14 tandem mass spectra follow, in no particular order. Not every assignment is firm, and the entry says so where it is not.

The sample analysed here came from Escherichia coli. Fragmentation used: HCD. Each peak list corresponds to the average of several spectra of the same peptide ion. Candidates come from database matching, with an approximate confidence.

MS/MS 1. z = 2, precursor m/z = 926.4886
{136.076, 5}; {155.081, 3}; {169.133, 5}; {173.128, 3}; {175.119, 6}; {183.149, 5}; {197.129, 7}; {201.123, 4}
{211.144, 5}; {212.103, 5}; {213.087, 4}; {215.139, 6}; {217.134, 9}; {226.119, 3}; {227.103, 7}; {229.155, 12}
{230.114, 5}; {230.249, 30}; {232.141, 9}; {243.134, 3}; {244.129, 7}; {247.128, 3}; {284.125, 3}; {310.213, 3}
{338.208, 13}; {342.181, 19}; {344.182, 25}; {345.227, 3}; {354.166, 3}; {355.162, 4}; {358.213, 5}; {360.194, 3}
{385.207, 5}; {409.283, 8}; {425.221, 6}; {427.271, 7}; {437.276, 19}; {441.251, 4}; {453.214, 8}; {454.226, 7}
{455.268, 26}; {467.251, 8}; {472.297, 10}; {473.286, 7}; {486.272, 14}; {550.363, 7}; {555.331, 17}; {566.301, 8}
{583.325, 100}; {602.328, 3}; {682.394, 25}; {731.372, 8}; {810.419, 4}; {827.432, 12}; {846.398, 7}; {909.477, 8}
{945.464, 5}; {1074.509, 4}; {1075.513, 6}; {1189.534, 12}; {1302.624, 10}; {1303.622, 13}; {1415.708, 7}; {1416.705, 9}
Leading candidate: E[Glu->pyro-Glu]ILVIIDEVDEEGAIGR
Match confidence: 0.99
Not ruled out: nothing close
Modified residues: cyclisation to pyroglutamate on E1
Monoisotopic mass: 1850.9626 Da
Matched intensity: 26%
Bond coverage: 13 of 16
Species: Escherichia coli
Fragment ions: y1 (175.12) | a2 (197.13) | y2 (232.14) | a3 (310.21) | b3 (338.21) | y3 (345.23) | a4 (409.28) | b4 (437.28) | y5 (473.29) | b5 (550.36) | y6 (602.33) | y7 (731.37) | y8 (846.40) | y9 (945.46) | y10 (1074.51) | y11 (1189.53) | y12 (1302.62) | y12 iso1 (1303.62) | y13 (1415.71) | y13 iso1 (1416.71)

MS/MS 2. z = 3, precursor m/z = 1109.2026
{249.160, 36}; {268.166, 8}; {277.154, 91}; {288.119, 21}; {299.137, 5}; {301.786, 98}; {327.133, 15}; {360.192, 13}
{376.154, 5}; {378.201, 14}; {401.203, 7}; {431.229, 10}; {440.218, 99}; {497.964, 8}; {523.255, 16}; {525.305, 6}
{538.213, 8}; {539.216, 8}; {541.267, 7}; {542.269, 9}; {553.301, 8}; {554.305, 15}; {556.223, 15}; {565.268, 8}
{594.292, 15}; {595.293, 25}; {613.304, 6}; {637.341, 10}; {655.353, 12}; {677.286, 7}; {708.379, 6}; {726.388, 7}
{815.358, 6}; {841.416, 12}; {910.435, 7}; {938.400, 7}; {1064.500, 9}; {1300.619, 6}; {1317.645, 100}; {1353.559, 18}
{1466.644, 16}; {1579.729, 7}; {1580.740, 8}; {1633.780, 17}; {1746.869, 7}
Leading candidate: DSEGNHVQASAGEALLLSTQPGVSYSEHNLSK
Match confidence: 0.60
Not ruled out: nothing close
Fragment ions: b14^2 (677.29) | b9 (938.40) | y9 (1064.50) | y12-17 (1300.62) | y12 (1317.65) | b14 (1353.56) | b15 (1466.64) | b16 (1579.73) | b16 iso1 (1580.74) | y15 (1633.78) | y16 (1746.87)

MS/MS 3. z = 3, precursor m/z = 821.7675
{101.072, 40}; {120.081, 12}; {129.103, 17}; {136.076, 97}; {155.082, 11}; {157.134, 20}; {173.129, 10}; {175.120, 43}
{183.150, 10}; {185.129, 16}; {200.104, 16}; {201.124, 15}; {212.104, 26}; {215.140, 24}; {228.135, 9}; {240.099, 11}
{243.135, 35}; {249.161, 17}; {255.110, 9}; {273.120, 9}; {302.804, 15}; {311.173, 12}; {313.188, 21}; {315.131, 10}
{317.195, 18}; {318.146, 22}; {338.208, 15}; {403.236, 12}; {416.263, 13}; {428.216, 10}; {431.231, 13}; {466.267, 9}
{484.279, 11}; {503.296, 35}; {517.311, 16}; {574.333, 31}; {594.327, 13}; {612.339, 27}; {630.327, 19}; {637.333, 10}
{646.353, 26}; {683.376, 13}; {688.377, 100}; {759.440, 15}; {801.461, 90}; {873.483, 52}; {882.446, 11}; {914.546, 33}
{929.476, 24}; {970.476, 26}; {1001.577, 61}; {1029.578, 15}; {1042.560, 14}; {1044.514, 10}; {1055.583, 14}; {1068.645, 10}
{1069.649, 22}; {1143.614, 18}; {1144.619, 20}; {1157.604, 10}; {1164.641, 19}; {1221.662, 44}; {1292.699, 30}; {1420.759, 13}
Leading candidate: ELLQQPGYIQ[Deamidated]AGYSLLNASVAAR
Match confidence: 0.99
Not ruled out: nothing close
Modified residues: deamidation on Q10
Monoisotopic mass: 2462.2805 Da
Matched intensity: 63%
Bond coverage: 17 of 22
Fragment ions: imm. Q (101.07) | imm. Y (136.08) | internal PG (155.08) | internal SL-28 (173.13) | y1 (175.12) | internal SL (201.12) | a2 (215.14) | internal LN (228.14) | b2 (243.14) | internal NAS-18 (255.11) | internal NAS (273.12) | y3 (317.20) | internal PGY (318.15) | b3-18 (338.21) | y4 (416.26) | internal PGYI (431.23) | b4-18 (466.27) | b4 (484.28) | y5 (503.30) | y6 (574.33) | b5-18 (594.33) | b5 (612.34) | y7 (688.38) | y8 (801.46) | y9 (914.55) | b8 (929.48) | y10 (1001.58) | b9 (1042.56) | y11 (1164.64) | y12 (1221.66) | y13 (1292.70)

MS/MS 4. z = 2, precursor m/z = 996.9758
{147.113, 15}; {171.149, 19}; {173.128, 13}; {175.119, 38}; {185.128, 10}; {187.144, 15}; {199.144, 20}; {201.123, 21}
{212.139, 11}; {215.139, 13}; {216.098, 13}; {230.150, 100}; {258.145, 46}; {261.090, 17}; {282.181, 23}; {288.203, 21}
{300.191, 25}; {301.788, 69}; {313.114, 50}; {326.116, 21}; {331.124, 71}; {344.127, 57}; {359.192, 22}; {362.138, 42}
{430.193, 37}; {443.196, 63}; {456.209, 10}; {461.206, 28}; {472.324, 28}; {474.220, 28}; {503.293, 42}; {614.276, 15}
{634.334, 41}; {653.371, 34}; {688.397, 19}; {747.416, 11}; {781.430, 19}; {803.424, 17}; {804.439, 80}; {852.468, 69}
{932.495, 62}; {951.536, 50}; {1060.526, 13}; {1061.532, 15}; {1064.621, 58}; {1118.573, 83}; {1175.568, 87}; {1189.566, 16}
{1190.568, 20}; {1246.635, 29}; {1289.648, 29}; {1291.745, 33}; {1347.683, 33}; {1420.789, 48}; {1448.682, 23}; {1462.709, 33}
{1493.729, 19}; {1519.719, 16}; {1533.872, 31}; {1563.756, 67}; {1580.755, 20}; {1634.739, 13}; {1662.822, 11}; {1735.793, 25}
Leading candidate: DSQVTDTQWQGLMSQLR
Match confidence: 0.99
Not ruled out: nothing close
Modified residues: none
Monoisotopic mass: 1991.9371 Da
Matched intensity: 33%
Bond coverage: 13 of 16
Species: Escherichia coli
Fragment ions: y1 (175.12) | y2 (288.20) | b3-18 (313.11) | b3 (331.12) | b4 (430.19) | y4 (503.29) | y5 (634.33) | y6 (747.42) | y7 (804.44) | y8 (932.50) | y9 (1118.57) | y10 (1246.64) | y11 (1347.68) | y12 (1462.71) | y13 (1563.76) | y14 (1662.82)

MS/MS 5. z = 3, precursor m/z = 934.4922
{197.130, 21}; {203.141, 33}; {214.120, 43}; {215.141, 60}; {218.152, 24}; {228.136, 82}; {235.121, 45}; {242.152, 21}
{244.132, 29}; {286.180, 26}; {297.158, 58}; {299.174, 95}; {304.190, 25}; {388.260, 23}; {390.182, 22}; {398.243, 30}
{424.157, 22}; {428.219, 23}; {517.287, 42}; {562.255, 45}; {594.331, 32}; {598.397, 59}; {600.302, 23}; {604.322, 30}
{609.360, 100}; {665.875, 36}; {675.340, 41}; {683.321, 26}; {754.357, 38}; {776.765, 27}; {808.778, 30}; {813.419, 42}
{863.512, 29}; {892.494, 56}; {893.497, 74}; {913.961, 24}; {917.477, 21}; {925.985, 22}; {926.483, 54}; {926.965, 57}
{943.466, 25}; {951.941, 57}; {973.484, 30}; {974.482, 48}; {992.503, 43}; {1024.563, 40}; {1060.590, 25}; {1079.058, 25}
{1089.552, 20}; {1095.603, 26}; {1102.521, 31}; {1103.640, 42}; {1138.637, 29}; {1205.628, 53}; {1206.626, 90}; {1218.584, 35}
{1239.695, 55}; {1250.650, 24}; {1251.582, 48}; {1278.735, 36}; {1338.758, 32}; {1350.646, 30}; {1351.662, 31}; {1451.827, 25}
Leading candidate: DVYPHAAPVADDVLVTFQHQPIGLAK
Match confidence: 0.99
Not ruled out: nothing close
Modified residues: none
Monoisotopic mass: 2800.4548 Da
Matched intensity: 27%
Bond coverage: 14 of 25
Fragment ions: y2 (218.15) | internal GLA (242.15) | y4 (388.26) | y6 (598.40) | b6 (683.32) | b7 (754.36) | y23^3 (808.78) | y8 (863.51) | y17-18^2 (917.48) | y17^2 (926.48) | y19^2 (1024.56) | y21^2 (1095.60) | b20^2 (1102.52) | y10 (1138.64) | y11 (1239.70) | b12 (1251.58) | y12 (1338.76) | b13 (1350.65) | b13 iso1 (1351.66) | y13 (1451.83)

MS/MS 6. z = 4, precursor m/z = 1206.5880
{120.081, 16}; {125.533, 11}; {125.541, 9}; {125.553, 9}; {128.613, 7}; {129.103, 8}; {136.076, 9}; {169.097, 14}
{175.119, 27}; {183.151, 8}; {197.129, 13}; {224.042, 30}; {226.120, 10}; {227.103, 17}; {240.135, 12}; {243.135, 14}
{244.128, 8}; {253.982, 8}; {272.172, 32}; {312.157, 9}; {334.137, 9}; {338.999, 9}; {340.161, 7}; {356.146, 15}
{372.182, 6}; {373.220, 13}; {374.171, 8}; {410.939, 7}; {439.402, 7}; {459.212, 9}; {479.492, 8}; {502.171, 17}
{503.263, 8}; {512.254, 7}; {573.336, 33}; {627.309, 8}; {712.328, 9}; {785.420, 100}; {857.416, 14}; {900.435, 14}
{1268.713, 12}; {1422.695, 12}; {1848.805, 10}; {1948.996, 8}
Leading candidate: ELESISPN[Deamidated]AAATQVDGTQMSLLSVPEETSPAVEALENLDPDSLTPR
Match confidence: 0.35
Not ruled out: ELESISPNAAATQVDGTQMSLLSVPEETSPAVEALEN[Deamidated]LDPDSLTPR, probability 0.25
Fragment ions under the best match: internal PA (169.10) | y1 (175.12) | internal VP (197.13) | internal AAT-18 (226.12) | internal PE (227.10) | b2 (243.14) | internal AAT (244.13) | y2 (272.17) | internal PEE (356.15) | b3 (372.18) | y3 (373.22) | b4 (459.21) | y5 (573.34) | y7 (785.42) | y8 (900.44)

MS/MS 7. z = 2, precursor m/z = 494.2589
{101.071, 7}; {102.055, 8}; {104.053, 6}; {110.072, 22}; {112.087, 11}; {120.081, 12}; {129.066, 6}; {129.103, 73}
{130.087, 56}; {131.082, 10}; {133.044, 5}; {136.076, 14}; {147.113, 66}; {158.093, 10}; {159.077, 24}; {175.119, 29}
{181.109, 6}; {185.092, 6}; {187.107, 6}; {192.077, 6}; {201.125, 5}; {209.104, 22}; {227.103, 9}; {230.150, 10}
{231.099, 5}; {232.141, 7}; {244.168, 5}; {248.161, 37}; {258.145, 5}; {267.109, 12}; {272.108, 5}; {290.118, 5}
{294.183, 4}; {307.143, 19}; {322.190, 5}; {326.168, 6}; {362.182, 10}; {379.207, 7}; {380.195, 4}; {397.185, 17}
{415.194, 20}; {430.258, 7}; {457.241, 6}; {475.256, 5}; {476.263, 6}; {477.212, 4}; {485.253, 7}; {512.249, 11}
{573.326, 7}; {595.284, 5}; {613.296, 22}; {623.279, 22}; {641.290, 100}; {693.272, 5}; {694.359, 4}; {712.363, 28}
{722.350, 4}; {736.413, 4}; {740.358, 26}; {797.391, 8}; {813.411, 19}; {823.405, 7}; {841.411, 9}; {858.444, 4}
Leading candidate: EERPEVTK
Match confidence: 0.99
Not ruled out: nothing close
Modified residues: none
Monoisotopic mass: 986.5033 Da
Matched intensity: 63%
Bond coverage: 5 of 7
Species: Escherichia coli
Fragment ions: a1 (102.06) | imm. R-17 (112.09) | y1-18 (129.10) | y1-17 (130.09) | y1 (147.11) | internal VT (201.13) | internal PE (227.10) | y2-18 (230.15) | a2 (231.10) | y2 (248.16) | internal PEV (326.17) | b3-18 (397.19) | b3 (415.19) | parent-18^2 (485.25) | b4 (512.25) | y5 (573.33) | a5 (613.30) | b5-18 (623.28) | b5 (641.29) | a6 (712.36) | b6-18 (722.35) | b6 (740.36) | a7 (813.41) | b7 (841.41)

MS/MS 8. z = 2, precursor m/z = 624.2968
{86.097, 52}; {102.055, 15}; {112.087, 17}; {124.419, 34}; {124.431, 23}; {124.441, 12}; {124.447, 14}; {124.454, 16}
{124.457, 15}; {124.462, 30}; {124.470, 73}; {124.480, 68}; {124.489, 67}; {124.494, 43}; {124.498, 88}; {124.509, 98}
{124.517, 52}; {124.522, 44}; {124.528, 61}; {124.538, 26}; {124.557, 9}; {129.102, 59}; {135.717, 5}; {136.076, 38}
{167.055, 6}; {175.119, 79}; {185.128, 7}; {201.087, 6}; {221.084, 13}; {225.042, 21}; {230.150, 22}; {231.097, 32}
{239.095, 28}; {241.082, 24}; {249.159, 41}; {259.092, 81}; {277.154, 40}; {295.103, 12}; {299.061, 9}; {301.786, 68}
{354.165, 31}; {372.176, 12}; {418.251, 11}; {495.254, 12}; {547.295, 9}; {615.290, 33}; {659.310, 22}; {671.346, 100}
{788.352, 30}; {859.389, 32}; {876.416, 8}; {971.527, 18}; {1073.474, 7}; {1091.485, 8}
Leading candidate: EELAEEESRR
Match confidence: 0.99
Not ruled out: nothing close
Modified residues: none
Monoisotopic mass: 1246.5790 Da
Matched intensity: 28%
Bond coverage: 5 of 9
Species: Escherichia coli
Fragment ions: imm. L/I (86.10) | a1 (102.06) | imm. R-17 (112.09) | y1 (175.12) | a2 (231.10) | b2-18 (241.08) | b2 (259.09) | b3-18 (354.17) | b3 (372.18) | y3 (418.25) | y8^2 (495.25) | y4 (547.30) | parent-18^2 (615.29) | y5-17 (659.31) | y6-17 (788.35) | y7-17 (859.39) | y7 (876.42) | b9 (1073.47)

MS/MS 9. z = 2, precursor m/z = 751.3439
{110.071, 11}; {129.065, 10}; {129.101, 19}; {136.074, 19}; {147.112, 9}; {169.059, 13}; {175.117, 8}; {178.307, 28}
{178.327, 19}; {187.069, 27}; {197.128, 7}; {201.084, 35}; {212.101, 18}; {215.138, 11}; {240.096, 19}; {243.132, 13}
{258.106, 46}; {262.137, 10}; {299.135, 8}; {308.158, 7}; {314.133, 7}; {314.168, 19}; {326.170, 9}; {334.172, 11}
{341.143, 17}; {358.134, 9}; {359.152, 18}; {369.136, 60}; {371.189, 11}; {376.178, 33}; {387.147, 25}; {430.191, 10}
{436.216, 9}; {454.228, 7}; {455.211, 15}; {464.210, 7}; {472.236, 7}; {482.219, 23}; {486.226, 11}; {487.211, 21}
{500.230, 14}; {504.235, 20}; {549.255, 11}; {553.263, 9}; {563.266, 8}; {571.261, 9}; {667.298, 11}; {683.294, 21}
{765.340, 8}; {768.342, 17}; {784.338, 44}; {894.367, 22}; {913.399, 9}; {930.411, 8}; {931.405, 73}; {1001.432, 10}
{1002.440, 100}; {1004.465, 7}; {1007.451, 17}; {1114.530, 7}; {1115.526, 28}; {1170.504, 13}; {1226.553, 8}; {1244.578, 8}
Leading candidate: EQEIASYYEQNK
Match confidence: 0.90
Not ruled out: nothing close
Modified residues: none
Monoisotopic mass: 1500.6733 Da
Matched intensity: 48%
Bond coverage: 5 of 11
Species: Escherichia coli
Fragment ions: y1-18 (129.10) | imm. Y (136.07) | y1 (147.11) | internal EI-28 (215.14) | b2-18 (240.10) | internal EI (243.13) | b2 (258.11) | internal EIA (314.17) | a3 (359.15) | b3-18 (369.14) | internal QEI (371.19) | b3 (387.15) | a4 (472.24) | b4-18 (482.22) | b4 (500.23) | y9-18^2 (549.26) | b5 (571.26) | y7-18 (913.40) | y7 (931.41) | y8 (1002.44) | y9 (1115.53) | y10-18 (1226.55)

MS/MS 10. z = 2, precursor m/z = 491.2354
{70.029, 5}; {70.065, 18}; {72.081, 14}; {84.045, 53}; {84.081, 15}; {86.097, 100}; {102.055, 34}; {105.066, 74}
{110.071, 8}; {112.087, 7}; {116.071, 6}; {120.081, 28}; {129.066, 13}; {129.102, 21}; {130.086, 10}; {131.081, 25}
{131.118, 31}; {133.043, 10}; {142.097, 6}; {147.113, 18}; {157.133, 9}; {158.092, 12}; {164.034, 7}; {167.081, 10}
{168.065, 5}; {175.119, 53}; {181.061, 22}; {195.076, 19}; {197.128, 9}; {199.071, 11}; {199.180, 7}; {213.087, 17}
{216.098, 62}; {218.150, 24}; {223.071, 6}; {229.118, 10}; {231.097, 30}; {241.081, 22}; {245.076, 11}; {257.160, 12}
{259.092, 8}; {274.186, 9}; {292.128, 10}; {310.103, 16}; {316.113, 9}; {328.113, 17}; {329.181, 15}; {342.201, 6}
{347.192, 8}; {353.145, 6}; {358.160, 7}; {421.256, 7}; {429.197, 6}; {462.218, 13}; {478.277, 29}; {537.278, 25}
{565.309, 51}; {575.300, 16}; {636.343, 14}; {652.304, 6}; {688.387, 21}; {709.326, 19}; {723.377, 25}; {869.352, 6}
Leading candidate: EESASGFVR
Match confidence: 0.99
Not ruled out: nothing close
Modified residues: none
Monoisotopic mass: 980.4563 Da
Matched intensity: 41%
Bond coverage: 7 of 8
Species: Escherichia coli
Fragment ions: imm. V (72.08) | imm. E-18 (84.05) | a1 (102.06) | imm. R-17 (112.09) | imm. F (120.08) | y1-17 (158.09) | y1 (175.12) | internal ASG (216.10) | a2 (231.10) | b2-18 (241.08) | y2-17 (257.16) | b2 (259.09) | y2 (274.19) | internal SGF (292.13) | b3-18 (328.11) | y3 (421.26) | y4 (478.28) | y5 (565.31) | y6 (636.34) | y7 (723.38)

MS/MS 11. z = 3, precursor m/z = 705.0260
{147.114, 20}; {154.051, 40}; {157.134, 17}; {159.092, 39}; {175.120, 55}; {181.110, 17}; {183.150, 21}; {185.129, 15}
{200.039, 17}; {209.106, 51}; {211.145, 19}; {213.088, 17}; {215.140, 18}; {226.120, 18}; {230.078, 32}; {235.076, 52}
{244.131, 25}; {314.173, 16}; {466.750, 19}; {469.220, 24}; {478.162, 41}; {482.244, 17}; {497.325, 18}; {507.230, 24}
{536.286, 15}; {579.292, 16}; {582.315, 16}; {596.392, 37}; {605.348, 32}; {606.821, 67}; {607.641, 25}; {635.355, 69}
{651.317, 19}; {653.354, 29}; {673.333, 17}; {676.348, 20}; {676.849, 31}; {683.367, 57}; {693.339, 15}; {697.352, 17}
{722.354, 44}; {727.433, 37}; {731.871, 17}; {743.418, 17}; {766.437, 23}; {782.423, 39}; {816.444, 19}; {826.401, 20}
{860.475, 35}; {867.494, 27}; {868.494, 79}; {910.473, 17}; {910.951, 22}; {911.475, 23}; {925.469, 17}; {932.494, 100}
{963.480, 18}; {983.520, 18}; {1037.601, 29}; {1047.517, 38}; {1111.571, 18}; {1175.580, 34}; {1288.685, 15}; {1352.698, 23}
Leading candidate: DNIGKPMATLFVEYKDSGK
Match confidence: 0.90
Not ruled out: nothing close
Modified residues: none
Monoisotopic mass: 2112.0561 Da
Matched intensity: 6%
Bond coverage: 5 of 18
Species: Escherichia coli
Fragment ions: y1 (147.11) | b2 (230.08) | y6 (697.35) | y7 (826.40) | y8 (925.47)

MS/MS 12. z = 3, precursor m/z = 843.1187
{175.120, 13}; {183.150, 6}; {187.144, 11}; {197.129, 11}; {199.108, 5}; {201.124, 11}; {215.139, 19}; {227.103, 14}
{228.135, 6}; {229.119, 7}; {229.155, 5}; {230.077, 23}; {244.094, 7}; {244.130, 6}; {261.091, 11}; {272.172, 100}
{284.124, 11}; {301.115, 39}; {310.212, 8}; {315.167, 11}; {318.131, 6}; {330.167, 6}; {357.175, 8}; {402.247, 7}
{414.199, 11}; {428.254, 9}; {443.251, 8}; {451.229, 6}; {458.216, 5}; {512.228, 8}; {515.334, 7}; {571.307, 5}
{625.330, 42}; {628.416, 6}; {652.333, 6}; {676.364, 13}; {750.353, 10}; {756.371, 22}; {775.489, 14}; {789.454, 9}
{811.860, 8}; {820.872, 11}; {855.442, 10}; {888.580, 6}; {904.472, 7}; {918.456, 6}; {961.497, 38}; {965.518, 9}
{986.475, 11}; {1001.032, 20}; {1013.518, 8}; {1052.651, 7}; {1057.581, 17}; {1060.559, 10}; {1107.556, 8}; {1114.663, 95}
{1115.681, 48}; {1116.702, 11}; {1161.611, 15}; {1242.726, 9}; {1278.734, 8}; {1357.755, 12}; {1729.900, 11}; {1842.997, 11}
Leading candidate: DNAIIAAGSRPIQLPFIPHEDPR
Match confidence: 0.90
Not ruled out: nothing close
Modified residues: none
Monoisotopic mass: 2526.3343 Da
Matched intensity: 28%
Bond coverage: 9 of 22
Species: Escherichia coli
Fragment ions: y1 (175.12) | b2 (230.08) | y2 (272.17) | b3 (301.12) | b4 (414.20) | b7-17 (652.33) | y6 (750.35) | y17^2 (965.52) | y18^2 (1001.03) | y19^2 (1057.58) | y9 (1107.56)

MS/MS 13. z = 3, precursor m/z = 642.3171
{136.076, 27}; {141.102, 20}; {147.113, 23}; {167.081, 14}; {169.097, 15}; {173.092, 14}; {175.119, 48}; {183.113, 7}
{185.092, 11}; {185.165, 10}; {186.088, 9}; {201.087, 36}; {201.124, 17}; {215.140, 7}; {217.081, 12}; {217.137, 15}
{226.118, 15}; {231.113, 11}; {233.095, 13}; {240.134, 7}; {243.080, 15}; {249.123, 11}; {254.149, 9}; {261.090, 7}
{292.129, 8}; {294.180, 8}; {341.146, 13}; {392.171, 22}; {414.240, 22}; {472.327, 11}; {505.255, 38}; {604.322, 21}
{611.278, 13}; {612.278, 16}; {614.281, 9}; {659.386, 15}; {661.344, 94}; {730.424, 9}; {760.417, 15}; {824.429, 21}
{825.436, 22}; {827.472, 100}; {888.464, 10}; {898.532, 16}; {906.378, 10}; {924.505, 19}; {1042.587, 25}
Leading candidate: EMQTYRDLGAVGVIC[Carbamidomethyl]GR
Match confidence: 0.99
Not ruled out: nothing close
Modified residues: carbamidomethylation on C15
Monoisotopic mass: 1923.9295 Da
Matched intensity: 35%
Bond coverage: 8 of 16
Species: Escherichia coli
Fragment ions: imm. Y (136.08) | y1 (175.12) | a2 (233.10) | b2-18 (243.08) | b2 (261.09) | y3 (392.17) | y4 (505.26) | y5 (604.32) | y6 (661.34) | y7 (760.42) | y9 (888.46) | b7-18 (906.38)

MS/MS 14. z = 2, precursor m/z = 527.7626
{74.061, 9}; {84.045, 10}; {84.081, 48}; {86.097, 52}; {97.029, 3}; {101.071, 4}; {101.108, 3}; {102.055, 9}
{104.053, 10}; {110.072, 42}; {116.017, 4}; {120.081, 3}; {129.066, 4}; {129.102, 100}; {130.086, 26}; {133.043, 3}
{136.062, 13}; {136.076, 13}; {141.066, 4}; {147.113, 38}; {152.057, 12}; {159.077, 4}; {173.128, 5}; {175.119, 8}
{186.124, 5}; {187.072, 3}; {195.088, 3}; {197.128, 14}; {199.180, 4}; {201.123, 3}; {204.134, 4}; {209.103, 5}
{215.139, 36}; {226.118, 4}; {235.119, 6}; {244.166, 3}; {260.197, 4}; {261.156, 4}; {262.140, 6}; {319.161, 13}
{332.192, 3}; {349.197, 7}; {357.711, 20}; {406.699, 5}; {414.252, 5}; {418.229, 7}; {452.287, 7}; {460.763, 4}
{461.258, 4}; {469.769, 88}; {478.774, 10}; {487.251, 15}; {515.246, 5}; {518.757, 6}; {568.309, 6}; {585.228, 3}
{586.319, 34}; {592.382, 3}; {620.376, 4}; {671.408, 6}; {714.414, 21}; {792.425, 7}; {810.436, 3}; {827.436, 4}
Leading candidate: EIKVS[Phospho]VGDK
Match confidence: 0.99
Not ruled out: nothing close
Modified residues: phosphorylation on S5
Monoisotopic mass: 1053.5107 Da
Matched intensity: 58%
Bond coverage: 6 of 8
Species: Escherichia coli
Fragment ions: imm. E-18 (84.05) | imm. K-17 (84.08) | imm. L/I (86.10) | imm. K (101.11) | a1 (102.06) | y1-18 (129.10) | y1-17 (130.09) | y1 (147.11) | a2 (215.14) | y2 (262.14) | y3 (319.16) | y7-98^2 (357.71) | y7^2 (406.70) | y8-98^2 (414.25) | y4 (418.23) | b4-18 (452.29) | parent-98^2 (478.77) | y5-98 (487.25) | parent-18^2 (518.76) | y5 (585.23) | y6-98 (586.32) | y7-98 (714.41) | b8-98 (810.44)